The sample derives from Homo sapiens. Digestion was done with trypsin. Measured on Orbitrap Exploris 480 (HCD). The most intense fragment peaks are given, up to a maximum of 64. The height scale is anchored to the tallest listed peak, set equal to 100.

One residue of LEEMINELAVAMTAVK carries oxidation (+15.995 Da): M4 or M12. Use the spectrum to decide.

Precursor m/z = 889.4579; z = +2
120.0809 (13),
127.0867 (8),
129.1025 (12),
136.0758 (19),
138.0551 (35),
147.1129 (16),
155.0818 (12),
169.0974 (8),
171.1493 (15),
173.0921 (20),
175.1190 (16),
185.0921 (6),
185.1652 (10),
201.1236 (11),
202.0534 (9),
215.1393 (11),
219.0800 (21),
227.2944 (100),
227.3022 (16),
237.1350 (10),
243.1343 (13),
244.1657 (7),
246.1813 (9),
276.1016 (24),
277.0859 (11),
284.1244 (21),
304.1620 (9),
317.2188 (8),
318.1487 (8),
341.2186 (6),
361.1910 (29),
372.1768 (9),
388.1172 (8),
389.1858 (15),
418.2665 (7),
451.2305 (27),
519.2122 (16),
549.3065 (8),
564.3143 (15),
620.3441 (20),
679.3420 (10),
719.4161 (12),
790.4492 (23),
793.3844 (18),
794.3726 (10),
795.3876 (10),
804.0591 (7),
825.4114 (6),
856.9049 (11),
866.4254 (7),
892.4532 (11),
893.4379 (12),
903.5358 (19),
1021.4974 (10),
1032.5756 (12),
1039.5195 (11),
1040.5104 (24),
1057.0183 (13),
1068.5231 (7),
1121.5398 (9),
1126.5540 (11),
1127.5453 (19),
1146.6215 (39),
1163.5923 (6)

With the modification on M4 there is a fit to y6 at 620.3441, y8 at 790.4492 and y11 at 1146.6215; with it on M12 there is not. The modified residue is M4: LEEM[Oxidation]INELAVAMTAVK.

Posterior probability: 99%
Annotated peaks: 147.11 is y1 +K, 246.18 is y2 +V, 317.22 is y3 +A, 418.27 is y4 +T, 549.31 is y5 +M, 620.34 is y6 +A, 719.42 is y7 +V, 790.45 is y8 +A, 903.54 is y9 +L, 1032.58 is y10 +E, 1146.62 is y11 +N, 243.13 is b2 +LE, 372.18 is b3 +E, 519.21 is b4 +M[Oxidation], 129.10 is y1-H2O, 215.14 is a2